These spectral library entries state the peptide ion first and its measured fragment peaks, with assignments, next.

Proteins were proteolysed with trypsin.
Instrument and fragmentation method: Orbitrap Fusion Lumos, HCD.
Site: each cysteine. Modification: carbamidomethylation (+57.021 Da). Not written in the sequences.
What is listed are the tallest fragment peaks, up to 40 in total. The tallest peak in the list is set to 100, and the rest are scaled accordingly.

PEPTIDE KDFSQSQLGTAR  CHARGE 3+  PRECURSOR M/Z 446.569
m/z 120.081 | intensity 7 | assignment imm F
m/z 129.066 | intensity 6
m/z 129.103 | intensity 37
m/z 136.076 | intensity 6
m/z 147.113 | intensity 7
m/z 173.130 | intensity 16
m/z 175.121 | intensity 21 | assignment y1
m/z 181.061 | intensity 6
m/z 201.124 | intensity 6
m/z 216.099 | intensity 10 | assignment internal SQ
m/z 237.137 | intensity 6
m/z 240.138 | intensity 10
m/z 244.131 | intensity 9 | assignment b2
m/z 246.158 | intensity 7 | assignment y2
m/z 258.146 | intensity 8
m/z 338.160 | intensity 8 | assignment b6-H2O^2+
m/z 347.207 | intensity 7 | assignment y3
m/z 386.219 | intensity 10 | assignment y4-H2O
m/z 387.203 | intensity 6 | assignment y4-NH3
m/z 391.201 | intensity 14 | assignment b3
m/z 394.230 | intensity 7
m/z 404.228 | intensity 100 | assignment y4
m/z 460.221 | intensity 11 | assignment b4-H2O
m/z 477.247 | intensity 6
m/z 478.234 | intensity 8 | assignment b4
m/z 495.259 | intensity 13
m/z 517.314 | intensity 61 | assignment y5
m/z 589.271 | intensity 6 | assignment b5-NH3
m/z 606.295 | intensity 13 | assignment b5
m/z 628.347 | intensity 16 | assignment y6-NH3
m/z 645.373 | intensity 9 | assignment y6
m/z 655.443 | intensity 13
m/z 672.867 | intensity 6
m/z 675.314 | intensity 9 | assignment b6-H2O
m/z 693.324 | intensity 8 | assignment b6
m/z 710.359 | intensity 7
m/z 729.399 | intensity 10
m/z 732.408 | intensity 9 | assignment y7
m/z 821.382 | intensity 10 | assignment b7
m/z 942.476 | intensity 8
Confidence: near certain

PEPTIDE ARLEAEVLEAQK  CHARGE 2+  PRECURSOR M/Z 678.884
m/z 120.081 | intensity 7
m/z 129.104 | intensity 36 | assignment y1-H2O
m/z 130.087 | intensity 16 | assignment y1-NH3
m/z 136.076 | intensity 6
m/z 141.104 | intensity 8
m/z 147.114 | intensity 33 | assignment y1
m/z 178.338 | intensity 9
m/z 186.125 | intensity 7
m/z 200.105 | intensity 7 | assignment internal AQ
m/z 211.122 | intensity 7 | assignment b2-NH3
m/z 239.153 | intensity 7
m/z 240.136 | intensity 10
m/z 243.135 | intensity 11 | assignment internal LE
m/z 257.163 | intensity 21 | assignment y2-H2O
m/z 258.147 | intensity 32 | assignment y2-NH3
m/z 275.173 | intensity 12 | assignment y2
m/z 311.175 | intensity 8
m/z 346.212 | intensity 31 | assignment y3
m/z 385.217 | intensity 14 | assignment b7^2+
m/z 434.397 | intensity 6
m/z 441.758 | intensity 13 | assignment b8^2+
m/z 475.263 | intensity 8 | assignment y4
m/z 521.272 | intensity 6
m/z 571.317 | intensity 7 | assignment y5-NH3
m/z 588.342 | intensity 9 | assignment y5
m/z 613.731 | intensity 6
m/z 646.848 | intensity 6
m/z 670.361 | intensity 62 | assignment b6
m/z 741.432 | intensity 13 | assignment a7
m/z 769.428 | intensity 71 | assignment b7
m/z 803.511 | intensity 6
m/z 854.522 | intensity 19 | assignment a8
m/z 882.511 | intensity 52 | assignment b8
m/z 887.494 | intensity 8 | assignment y8
m/z 983.573 | intensity 32
m/z 1011.554 | intensity 100 | assignment b9
m/z 1054.609 | intensity 21
m/z 1082.589 | intensity 52 | assignment b10
m/z 1182.663 | intensity 19 | assignment a11
m/z 1210.658 | intensity 33 | assignment b11
Confidence: near certain

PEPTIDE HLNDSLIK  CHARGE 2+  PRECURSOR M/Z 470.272
m/z 110.073 | intensity 100 | assignment imm H
m/z 129.067 | intensity 81
m/z 129.103 | intensity 99 | assignment y1-H2O
m/z 130.087 | intensity 67 | assignment y1-NH3
m/z 136.077 | intensity 74
m/z 147.114 | intensity 85 | assignment y1
m/z 155.083 | intensity 50
m/z 171.078 | intensity 22
m/z 175.120 | intensity 49
m/z 187.145 | intensity 28
m/z 198.089 | intensity 23
m/z 201.125 | intensity 43 | assignment internal SL
m/z 223.158 | intensity 71 | assignment a2
m/z 231.100 | intensity 53
m/z 251.152 | intensity 94 | assignment b2
m/z 260.198 | intensity 38 | assignment y2
m/z 374.217 | intensity 24
m/z 375.222 | intensity 32
m/z 412.185 | intensity 30
m/z 430.195 | intensity 32 | assignment internal LNDS
m/z 460.316 | intensity 22 | assignment y4
m/z 480.226 | intensity 42 | assignment b4
m/z 549.251 | intensity 51 | assignment b5-H2O
m/z 565.387 | intensity 26
m/z 567.254 | intensity 88 | assignment b5
m/z 608.317 | intensity 31
m/z 609.321 | intensity 33
m/z 634.340 | intensity 24
m/z 652.347 | intensity 46 | assignment a6
m/z 662.331 | intensity 70 | assignment b6-H2O
m/z 664.455 | intensity 22
m/z 680.342 | intensity 93 | assignment b6
m/z 689.394 | intensity 59 | assignment y6
m/z 727.337 | intensity 22
m/z 760.379 | intensity 40
m/z 761.378 | intensity 59
m/z 778.391 | intensity 37
m/z 779.393 | intensity 70
m/z 802.476 | intensity 60 | assignment y7
m/z 892.482 | intensity 35
Confidence: near certain

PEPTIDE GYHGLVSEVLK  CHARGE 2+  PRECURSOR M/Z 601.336
m/z 110.072 | intensity 28 | assignment imm H
m/z 120.082 | intensity 28
m/z 129.103 | intensity 29 | assignment y1-H2O
m/z 130.087 | intensity 24 | assignment y1-NH3
m/z 136.077 | intensity 20 | assignment imm Y
m/z 147.114 | intensity 45 | assignment y1
m/z 157.135 | intensity 14
m/z 175.121 | intensity 11
m/z 187.146 | intensity 11
m/z 193.099 | intensity 17 | assignment a2
m/z 195.089 | intensity 10 | assignment internal HG
m/z 207.114 | intensity 24
m/z 215.140 | intensity 10
m/z 260.199 | intensity 36 | assignment y2
m/z 340.143 | intensity 46 | assignment b3-H2O
m/z 358.154 | intensity 32 | assignment b3
m/z 359.267 | intensity 10 | assignment y3
m/z 415.172 | intensity 14 | assignment b4
m/z 468.250 | intensity 11
m/z 491.295 | intensity 100 | assignment y9^2+
m/z 500.267 | intensity 9 | assignment a5
m/z 528.261 | intensity 19 | assignment b5
m/z 575.345 | intensity 18 | assignment y5
m/z 583.821 | intensity 20
m/z 585.333 | intensity 10
m/z 623.320 | intensity 15
m/z 627.331 | intensity 17 | assignment b6
m/z 674.415 | intensity 16 | assignment y6
m/z 722.388 | intensity 24
m/z 757.449 | intensity 11
m/z 787.503 | intensity 15 | assignment y7
m/z 825.395 | intensity 17 | assignment b8-H2O
m/z 835.475 | intensity 9
m/z 843.405 | intensity 42 | assignment b8
m/z 844.522 | intensity 86 | assignment y8
m/z 886.486 | intensity 16
m/z 942.478 | intensity 33 | assignment b9
m/z 981.594 | intensity 13
m/z 1017.519 | intensity 23
m/z 1088.511 | intensity 12
Confidence: near certain